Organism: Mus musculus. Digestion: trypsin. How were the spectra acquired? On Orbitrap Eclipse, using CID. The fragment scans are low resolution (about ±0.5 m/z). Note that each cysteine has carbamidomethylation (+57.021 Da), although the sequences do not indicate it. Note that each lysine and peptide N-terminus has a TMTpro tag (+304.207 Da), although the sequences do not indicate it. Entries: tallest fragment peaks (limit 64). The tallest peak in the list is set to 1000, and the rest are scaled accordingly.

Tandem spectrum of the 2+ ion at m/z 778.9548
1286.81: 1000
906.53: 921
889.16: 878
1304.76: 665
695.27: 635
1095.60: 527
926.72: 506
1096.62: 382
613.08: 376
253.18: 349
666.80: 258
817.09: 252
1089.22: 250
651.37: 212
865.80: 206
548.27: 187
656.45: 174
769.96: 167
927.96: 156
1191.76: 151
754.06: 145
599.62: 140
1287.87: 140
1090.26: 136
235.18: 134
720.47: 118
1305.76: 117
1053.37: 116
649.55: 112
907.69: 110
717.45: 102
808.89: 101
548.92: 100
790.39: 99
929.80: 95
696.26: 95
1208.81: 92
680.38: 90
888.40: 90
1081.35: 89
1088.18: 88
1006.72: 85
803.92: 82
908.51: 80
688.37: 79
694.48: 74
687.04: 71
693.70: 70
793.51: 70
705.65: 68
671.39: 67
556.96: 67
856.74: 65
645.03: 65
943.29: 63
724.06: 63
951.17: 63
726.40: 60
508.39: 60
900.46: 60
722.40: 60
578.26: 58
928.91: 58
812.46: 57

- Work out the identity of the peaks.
  y2 +PH	253.18
y6	651.37
b3 +FID	680.38
b4 +L	793.51
b5 +L	906.53
b8 +PTS	1191.76
b9 +L	1304.76
y2-18	235.18
b9-18	1286.81
precursor-18(2+)	769.96
b5 iso1	907.69
b9-18 iso1	1287.87
b9 iso1	1305.76

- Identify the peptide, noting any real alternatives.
  FIDLLPTSLPH
Confidence in the match: 95%

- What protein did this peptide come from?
  Cytochrome P450 2C29 (Cyp2c29, Q64458), residues 358 to 368.

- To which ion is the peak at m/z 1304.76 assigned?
  The ion observed at m/z 1304.76 is b9. It represents the first 9 residues (FIDLLPTSL), charge 1+.

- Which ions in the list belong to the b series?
  b3, b4, b5, b8 and b9.

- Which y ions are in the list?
  y2 and y6.